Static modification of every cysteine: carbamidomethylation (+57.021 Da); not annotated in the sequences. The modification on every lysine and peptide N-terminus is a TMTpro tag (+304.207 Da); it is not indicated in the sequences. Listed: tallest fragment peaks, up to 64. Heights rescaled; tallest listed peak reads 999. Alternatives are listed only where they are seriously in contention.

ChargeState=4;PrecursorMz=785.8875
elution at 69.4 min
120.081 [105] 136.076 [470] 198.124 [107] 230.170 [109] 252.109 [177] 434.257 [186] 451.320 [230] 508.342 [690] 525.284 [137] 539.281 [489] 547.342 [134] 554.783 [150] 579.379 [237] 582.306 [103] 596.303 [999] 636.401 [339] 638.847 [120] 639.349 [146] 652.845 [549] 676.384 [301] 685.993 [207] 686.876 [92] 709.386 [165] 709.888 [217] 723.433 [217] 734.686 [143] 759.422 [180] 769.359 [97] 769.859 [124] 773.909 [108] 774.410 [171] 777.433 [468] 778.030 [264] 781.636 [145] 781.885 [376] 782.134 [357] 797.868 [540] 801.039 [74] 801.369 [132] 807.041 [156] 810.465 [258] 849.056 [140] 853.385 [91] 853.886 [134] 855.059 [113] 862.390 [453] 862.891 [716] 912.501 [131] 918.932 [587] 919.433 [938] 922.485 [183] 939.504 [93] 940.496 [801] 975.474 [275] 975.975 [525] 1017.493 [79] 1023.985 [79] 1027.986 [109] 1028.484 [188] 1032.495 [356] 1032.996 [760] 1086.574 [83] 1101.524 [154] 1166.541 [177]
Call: EIETYHNLLEGGQEDFESSGAGK plus a sodium ion in place of a proton (+21.982 Da), site not determined (fairly confident, 90%)
Taxon: Homo sapiens
Precursor neutral mass: 3139.521 Da
Ion assignments: y1 (451.32), y2 (508.34), y3 (579.38), y4 (636.40), y5 (723.43), y6 (810.47), y7 (939.50), y8 (1086.57), y12 2+ (769.36), y13 2+ (797.87), y14 2+ (862.39), y15 2+ (918.93), y16 2+ (975.47), y17 2+ (1032.50), b1 (434.26), b2 (547.34), b3 (676.38), b4 (777.43), b5 (940.50), b6 2+ (539.28), b7 2+ (596.30), b8 2+ (652.85), b9 2+ (709.39), b10 2+ (773.91), b15 2+ (1027.99), b16 2+ (1101.52), y14-H2O 2+ (853.39), y17-NH3 2+ (1023.99), b4-H2O (759.42), b5-H2O (922.49), a5 (912.50), p-NH3 4+ (781.64), internal HN (252.11), immonium F (120.08), immonium Y (136.08), b9 2+ M+1 (709.89), y12 2+ M+1 (769.86), b10 2+ M+1 (774.41), p-NH3 4+ M+1 (781.89), p-NH3 4+ M+2 (782.13), y14-H2O 2+ M+1 (853.89), y14 2+ M+1 (862.89), y15 2+ M+1 (919.43), y16 2+ M+1 (975.98), b15 2+ M+1 (1028.48), y17 2+ M+1 (1033.00)

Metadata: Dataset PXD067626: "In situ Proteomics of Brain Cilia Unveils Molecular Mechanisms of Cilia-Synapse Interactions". The sample comes from Mus musculus. Conditions of this sample: extract: streptavidin-enriched biotinylated proteins; fraction: fraction 5. The digest was prepared with trypsin. The spectra were recorded with HCD fragmentation.